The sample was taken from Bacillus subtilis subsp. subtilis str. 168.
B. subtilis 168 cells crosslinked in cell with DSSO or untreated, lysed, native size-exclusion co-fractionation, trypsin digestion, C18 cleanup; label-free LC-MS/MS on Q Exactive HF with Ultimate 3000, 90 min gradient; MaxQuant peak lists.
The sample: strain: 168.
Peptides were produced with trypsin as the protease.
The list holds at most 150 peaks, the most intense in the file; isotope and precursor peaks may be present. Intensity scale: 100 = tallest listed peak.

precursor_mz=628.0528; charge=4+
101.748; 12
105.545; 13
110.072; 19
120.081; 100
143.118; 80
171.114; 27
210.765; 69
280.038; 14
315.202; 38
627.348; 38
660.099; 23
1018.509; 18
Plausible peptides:
- GLFSNEAGM(ox)GSAPNAAATAHVSHPAK 60%
Fragment assignments:
120.081: immonium F
143.118: a_2
315.202: y_3
171.114: b_2
110.072: immonium H